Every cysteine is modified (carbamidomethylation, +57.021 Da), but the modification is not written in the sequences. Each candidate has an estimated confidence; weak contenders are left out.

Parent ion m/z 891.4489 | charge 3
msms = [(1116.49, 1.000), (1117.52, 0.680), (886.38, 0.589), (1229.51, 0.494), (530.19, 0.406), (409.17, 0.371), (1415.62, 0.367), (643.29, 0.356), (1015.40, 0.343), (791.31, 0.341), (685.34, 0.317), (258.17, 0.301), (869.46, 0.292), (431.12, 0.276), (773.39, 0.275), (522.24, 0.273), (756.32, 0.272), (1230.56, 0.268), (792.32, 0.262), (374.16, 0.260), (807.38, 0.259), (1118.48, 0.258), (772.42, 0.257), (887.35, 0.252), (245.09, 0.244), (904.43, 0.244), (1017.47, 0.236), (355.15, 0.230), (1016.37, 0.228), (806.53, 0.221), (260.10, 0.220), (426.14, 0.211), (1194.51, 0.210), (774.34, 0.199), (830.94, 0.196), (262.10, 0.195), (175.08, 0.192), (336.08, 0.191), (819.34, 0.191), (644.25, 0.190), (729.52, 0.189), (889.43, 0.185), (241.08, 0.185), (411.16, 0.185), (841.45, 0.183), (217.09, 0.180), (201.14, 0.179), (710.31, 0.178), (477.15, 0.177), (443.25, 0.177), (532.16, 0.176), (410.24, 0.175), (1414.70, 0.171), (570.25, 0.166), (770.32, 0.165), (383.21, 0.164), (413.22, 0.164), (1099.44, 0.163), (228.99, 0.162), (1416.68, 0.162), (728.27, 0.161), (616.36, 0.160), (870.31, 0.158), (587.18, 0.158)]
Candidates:
1. FNPM[Oxidation]EGVILIQGQLTENSYIFSR | secure
Molecular formula: C120H186N30O37S; Calculated monoisotopic mass: 2671.3316 Da; Mass error: -2.5 ppm; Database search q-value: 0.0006; From protein: DUF6603 domain-containing protein (Tery_1092, Q116W6); Organism: Trichodesmium erythraeum; Measured neutral mass: 2671.325 Da
Peaks accounted for: y1 (175.08), b2-NH3 or y2-NH3 (245.09), y2 or b2 (262.10), y3 (409.17), y4 (522.24), y5 (685.34), y6 (772.42), b7 (791.31), y14-H2O++ (819.34), y7 (886.38), b8 (904.43), y8 (1015.40), y8 isotope (1016.37), b9 (1017.47), y9-NH3 (1099.44), y9 (1116.49), y9 isotope (1117.52), y10 (1229.51), y10 isotope (1230.56), y12 (1414.70)

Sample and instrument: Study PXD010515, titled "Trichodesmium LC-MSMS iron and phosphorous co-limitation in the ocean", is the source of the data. Biological source: Trichodesmium erythraeum IMS101. Experimental condition: strain: IMS101. The proteins were cleaved with trypsin. Instrument: Orbitrap Fusion. Fragment tolerance: 0.5 m/z.